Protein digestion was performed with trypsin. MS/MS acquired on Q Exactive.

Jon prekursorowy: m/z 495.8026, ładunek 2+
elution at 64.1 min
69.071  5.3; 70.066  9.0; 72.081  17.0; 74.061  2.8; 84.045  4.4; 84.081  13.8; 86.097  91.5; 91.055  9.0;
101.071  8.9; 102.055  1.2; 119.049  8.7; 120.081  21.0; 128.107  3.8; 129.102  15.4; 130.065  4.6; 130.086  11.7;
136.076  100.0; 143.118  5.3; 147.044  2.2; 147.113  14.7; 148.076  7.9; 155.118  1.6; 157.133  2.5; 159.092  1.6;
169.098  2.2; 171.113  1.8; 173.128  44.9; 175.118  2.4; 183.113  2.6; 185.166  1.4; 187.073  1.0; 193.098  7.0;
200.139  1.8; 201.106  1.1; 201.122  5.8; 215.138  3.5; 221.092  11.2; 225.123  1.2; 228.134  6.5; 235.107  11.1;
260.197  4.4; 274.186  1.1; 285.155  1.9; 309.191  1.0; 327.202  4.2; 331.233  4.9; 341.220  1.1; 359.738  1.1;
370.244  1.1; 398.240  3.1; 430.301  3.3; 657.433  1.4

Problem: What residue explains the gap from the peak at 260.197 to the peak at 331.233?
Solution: Delta = 71.036; match: alanine (A) (residue mass 71.037).

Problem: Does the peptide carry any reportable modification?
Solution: Nope.

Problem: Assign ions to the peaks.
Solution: 147.113 is y1; 260.197 is y2; 331.233 is y3; 430.301 is y4; 657.433 is y6; 221.092 is b2; 129.102 is y1-H2O; 130.086 is y1-NH3; 193.098 is a2; 143.118 is internal GI-CO; 171.113 is internal GI; 200.139 is internal IN-CO; 228.134 is internal IN; 285.155 is internal GIN; 327.202 is internal NIV; 341.220 is internal INI; 398.240 is internal GINI; 72.081 is imm. V; 84.081 is imm. K-NH3; 86.097 is imm. L/I; 136.076 is imm. Y

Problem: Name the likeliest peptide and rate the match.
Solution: {"YGINIVAIK": "95%"}

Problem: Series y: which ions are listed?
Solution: y1, y2, y3, y4 and y6.

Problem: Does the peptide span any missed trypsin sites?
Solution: No missed sites.

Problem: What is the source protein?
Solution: UDP-glucose/GDP-mannose dehydrogenase family, NAD binding domain protein (BG04_3633, A0A0B6A8D8), residues 172 to 180.